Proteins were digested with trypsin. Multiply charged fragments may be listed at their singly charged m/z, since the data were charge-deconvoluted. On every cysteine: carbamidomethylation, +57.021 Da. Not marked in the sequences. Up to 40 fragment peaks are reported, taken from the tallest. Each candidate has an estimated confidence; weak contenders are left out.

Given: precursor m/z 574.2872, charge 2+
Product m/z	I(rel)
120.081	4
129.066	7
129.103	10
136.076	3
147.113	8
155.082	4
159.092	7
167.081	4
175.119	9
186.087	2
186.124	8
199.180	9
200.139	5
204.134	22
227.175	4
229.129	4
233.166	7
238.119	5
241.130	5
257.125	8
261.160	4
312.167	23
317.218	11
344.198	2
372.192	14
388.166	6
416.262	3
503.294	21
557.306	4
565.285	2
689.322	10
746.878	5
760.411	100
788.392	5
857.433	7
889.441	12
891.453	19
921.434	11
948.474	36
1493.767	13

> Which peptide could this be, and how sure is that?
AGAGMWASQIR (prob. 0.99)

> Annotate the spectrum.
175.12 is y1 | 416.26 is y3 | 503.29 is y4 | 760.41 is y6 | 891.45 is y7 | 948.47 is y8 | 129.07 is b2 | 257.13 is b4 | 388.17 is b5 | 557.31 is y5-NH3 | 372.19 is y6-NH3²⁺ | 229.13 is a4 | 565.29 is precursor-H2O²⁺ | 186.09 is internal GAG | 159.09 is immonium W